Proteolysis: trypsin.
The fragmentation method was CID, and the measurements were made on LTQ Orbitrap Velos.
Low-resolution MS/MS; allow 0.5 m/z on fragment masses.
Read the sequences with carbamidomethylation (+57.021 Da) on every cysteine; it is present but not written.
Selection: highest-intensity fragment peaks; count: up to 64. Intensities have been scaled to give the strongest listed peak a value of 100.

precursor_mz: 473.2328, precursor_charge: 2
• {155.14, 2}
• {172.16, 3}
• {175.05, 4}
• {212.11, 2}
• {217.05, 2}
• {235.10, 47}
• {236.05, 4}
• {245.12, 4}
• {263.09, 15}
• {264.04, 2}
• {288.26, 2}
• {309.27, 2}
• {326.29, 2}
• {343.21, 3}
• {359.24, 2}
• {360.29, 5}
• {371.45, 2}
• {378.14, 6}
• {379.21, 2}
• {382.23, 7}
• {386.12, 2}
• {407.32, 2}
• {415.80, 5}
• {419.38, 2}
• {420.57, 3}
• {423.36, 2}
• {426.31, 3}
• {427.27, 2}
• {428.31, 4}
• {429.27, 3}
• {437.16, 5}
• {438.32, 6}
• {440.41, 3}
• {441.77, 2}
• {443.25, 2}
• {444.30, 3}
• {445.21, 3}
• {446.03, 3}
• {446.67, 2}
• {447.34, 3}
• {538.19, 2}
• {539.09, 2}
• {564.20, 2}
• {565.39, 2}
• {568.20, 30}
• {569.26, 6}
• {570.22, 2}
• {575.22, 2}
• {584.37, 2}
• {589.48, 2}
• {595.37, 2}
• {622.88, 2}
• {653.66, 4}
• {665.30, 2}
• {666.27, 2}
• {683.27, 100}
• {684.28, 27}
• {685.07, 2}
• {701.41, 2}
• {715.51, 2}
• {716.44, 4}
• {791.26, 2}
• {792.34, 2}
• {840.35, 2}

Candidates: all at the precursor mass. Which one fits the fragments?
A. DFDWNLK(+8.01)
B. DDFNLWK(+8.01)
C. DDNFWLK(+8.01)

Option A: DFDWNLK(+8.01). Tally of matched b and y ions: 9 for A, 6 for B and 4 for C.

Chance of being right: 99%
Marked peaks: y5 at 683.27; a2 at 235.10; y4 at 568.20; y5 13C at 684.28; b2 at 263.09; y3 at 382.23; b3 at 378.14; y4 13C at 569.26; b2-H2O at 245.12; y5-H2O at 665.30; b4 at 564.20; y1 at 155.14